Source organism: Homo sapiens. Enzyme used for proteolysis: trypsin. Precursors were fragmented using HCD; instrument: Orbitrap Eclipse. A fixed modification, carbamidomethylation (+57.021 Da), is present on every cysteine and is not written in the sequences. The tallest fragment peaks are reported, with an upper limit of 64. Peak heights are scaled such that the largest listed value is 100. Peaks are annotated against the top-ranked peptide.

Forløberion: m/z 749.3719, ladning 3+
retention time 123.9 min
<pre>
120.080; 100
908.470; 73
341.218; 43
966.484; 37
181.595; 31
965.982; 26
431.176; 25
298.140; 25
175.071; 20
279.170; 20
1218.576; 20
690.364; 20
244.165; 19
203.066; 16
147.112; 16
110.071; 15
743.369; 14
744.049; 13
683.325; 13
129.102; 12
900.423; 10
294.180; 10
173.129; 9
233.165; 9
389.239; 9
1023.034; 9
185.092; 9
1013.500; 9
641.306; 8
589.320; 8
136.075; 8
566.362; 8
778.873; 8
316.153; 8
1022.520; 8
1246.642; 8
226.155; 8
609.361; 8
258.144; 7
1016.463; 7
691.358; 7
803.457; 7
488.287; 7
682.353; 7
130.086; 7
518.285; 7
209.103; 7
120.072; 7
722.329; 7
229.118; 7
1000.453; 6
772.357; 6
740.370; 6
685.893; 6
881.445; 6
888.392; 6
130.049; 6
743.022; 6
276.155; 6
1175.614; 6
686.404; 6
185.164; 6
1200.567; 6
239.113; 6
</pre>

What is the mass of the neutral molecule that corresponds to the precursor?
Using (m/z − 1.00728) × 3, the mass is 2245.094 Da.

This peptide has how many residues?
The peptide has 20 residues.

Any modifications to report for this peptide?
No modification to report.

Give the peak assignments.
147.112	y1
276.155	y2
389.239	y3
518.285	y4
589.320	y5
690.364	y6
803.457	y7
1175.614	y10
908.470	y16^2+
965.982	y17^2+
1022.520	y18^2+
203.066	b2
316.153	b3
431.176	b4
1000.453	b9
722.329	b13^2+
778.873	b14^2+
129.102	y1-H2O
130.086	y1-NH3
258.144	y2-H2O
1013.500	y18-H2O^2+
298.140	b3-H2O
175.071	a2
743.369	precursor-H2O^3+
185.092	int. PS
209.103	int. HA
229.118	int. LD
239.113	int. TH
641.306	int. PSFTHA
110.071	imm. H
120.080	imm. F
966.484	y17^2+ M+1

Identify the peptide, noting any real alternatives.
DSLDPSFTHAMQLLTAEIEK (confident, 99%)

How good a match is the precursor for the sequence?
The m/z should be 749.3718 in theory, so the error is +0.1 ppm.

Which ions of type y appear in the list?
y1, y2, y3, y4, y5, y6, y7, y10, y16, y17 and y18.

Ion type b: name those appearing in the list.
b2, b3, b4, b9, b13 and b14.

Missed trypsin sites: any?
Missed sites: 0.